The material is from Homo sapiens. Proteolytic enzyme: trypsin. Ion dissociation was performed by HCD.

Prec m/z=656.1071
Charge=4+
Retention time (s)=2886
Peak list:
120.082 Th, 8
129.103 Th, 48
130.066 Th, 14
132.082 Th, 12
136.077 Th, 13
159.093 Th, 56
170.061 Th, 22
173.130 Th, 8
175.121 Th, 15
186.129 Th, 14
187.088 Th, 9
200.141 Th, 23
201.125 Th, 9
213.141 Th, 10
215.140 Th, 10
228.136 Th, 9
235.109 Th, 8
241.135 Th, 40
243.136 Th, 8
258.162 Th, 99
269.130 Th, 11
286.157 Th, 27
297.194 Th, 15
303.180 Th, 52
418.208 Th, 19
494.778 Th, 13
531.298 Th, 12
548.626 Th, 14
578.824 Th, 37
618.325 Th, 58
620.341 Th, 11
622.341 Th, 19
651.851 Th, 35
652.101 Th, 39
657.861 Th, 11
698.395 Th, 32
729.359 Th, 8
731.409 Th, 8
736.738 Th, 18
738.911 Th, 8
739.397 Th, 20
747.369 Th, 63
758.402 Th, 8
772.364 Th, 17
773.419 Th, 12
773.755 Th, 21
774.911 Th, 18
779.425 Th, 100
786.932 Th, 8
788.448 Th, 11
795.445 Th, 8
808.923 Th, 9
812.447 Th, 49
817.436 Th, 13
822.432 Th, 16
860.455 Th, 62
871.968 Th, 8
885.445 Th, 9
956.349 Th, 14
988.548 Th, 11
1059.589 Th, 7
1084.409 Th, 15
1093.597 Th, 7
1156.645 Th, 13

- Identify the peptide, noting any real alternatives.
  WVQDFRLKAYASPAKLESIDGAR (confidence 0.99)

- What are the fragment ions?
  120.082 → immonium F
136.077 → immonium Y
159.093 → immonium W
173.130 → int. SI-CO
175.121 → y1
200.141 → int. KA
201.125 → int. SI
215.140 → int. LE-CO
228.136 → int. VQ
235.109 → int. AY
243.136 → int. LE
258.162 → a2
286.157 → b2
297.194 → int. PAK
303.180 → y3
418.208 → y4
494.778 → y9++
531.298 → y5
578.824 → y11++
618.325 → y6
622.341 → y12++
651.851 → precursor-NH3++++
652.101 → precursor-NH3++++ iso1
657.861 → y13++
698.395 → y19+++
729.359 → y7-H2O
736.738 → y20+++
739.397 → y14++
747.369 → y7
773.755 → b20+++
774.911 → y15++
779.425 → y21+++
808.923 → b14-NH3++
812.447 → y22+++
817.436 → b14++
860.455 → y8
988.548 → y9
1059.589 → y10
1093.597 → b19-H2O++
1156.645 → y11

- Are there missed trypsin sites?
  The missed-cleavage count is 3, with no cut after R6, K8 and K15.

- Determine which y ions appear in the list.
  y1, y3, y4, y5, y6, y7, y8, y9, y10, y11, y12, y13, y14, y15, y19, y20, y21 and y22.

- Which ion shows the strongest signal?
  The peak at m/z 779.425 is y21+++: the last 21 residues (QDFRLKAYASPAKLESIDGAR), charge 3+.